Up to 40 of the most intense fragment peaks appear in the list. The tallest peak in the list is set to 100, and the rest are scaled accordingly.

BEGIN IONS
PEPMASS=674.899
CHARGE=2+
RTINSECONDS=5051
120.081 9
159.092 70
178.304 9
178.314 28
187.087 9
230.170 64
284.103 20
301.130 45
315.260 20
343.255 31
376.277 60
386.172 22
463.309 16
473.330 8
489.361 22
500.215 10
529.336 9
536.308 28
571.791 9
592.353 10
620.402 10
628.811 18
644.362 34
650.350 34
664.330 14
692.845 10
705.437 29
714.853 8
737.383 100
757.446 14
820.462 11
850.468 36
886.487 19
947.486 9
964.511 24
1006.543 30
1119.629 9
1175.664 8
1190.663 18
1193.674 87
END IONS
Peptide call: (tmt)-IWDLESK(tmt)
Assignment confidence: 0.99
Runners-up: none in contention
Bonds covered: 6 of 6; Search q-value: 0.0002; Precursor neutral mass: 1347.783 Da
Explained peaks:
159.092: immonium W
230.170: whole tag
315.260: a1+
343.255: b1+
376.277: y1+
463.309: y2+
529.336: b2+
592.353: y3+
644.362: b3+
705.437: y4+
757.446: b4+
820.462: y5+
886.487: b5+
1006.543: y6+

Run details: Species of origin: Arabidopsis thaliana. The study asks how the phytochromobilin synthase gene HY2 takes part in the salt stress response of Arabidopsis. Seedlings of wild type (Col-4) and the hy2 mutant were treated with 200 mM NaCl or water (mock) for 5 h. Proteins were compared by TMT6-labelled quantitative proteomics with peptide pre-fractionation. Experimental condition: strain: Col-4; material: seedlings; genotype: wild type; medium: half-strength Murashige and Skoog, 1% sucrose, agar; fraction: 5. Digestion: trypsin. Instrument used: Orbitrap Fusion Lumos. Fragmentation used: HCD.